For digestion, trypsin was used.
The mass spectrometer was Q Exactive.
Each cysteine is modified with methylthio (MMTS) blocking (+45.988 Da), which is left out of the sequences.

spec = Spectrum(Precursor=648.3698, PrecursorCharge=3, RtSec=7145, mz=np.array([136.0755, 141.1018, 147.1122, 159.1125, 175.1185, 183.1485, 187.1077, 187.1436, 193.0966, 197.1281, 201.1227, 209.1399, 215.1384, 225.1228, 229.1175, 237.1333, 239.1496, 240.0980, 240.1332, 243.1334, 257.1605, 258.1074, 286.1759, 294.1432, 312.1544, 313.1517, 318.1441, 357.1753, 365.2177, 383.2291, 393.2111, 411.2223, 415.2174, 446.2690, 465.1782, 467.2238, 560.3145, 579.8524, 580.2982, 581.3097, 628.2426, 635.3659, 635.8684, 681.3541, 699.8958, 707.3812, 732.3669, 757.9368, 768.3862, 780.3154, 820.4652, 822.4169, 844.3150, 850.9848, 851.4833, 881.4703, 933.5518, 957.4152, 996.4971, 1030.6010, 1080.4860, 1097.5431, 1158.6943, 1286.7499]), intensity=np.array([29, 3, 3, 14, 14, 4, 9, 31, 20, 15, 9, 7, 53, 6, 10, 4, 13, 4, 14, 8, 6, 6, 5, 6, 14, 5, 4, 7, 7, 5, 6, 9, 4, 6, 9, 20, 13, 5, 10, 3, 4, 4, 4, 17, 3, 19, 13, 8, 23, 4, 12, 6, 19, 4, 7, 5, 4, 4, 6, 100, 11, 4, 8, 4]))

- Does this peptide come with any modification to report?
  The answer is no.

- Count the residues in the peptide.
  It contains 17 residues.

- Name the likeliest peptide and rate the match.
  EISVVEQKPLLFNGTIR
Confidence: very high

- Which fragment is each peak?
  1030.6010 -> y9, 215.1384 -> a2, 707.3812 -> y6, 175.1185 -> y1, 312.1544 -> b3-H2O, 159.1125 -> internal SV-CO, 560.3145 -> y5, 820.4652 -> y7, 229.1175 -> internal VE, 187.1077 -> internal SV, 201.1227 -> internal IS, 411.2223 -> b4-H2O, 757.9368 -> y13 2+, 243.1334 -> b2, 1158.6943 -> y10, 851.4833 -> y15 2+ 13C, 357.1753 -> internal VEQ, 225.1228 -> b2-H2O, 257.1605 -> internal QK, 258.1074 -> internal EQ, 446.2690 -> y4, 286.1759 -> internal SVV, 579.8524 -> y10 2+, 240.0980 -> internal EQ-H2O, 850.9848 -> y15 2+, 1286.7499 -> y11, 415.2174 -> internal SVVE, 933.5518 -> y8, 635.8684 -> y11-NH3 2+ 13C, 635.3659 -> y11-NH3 2+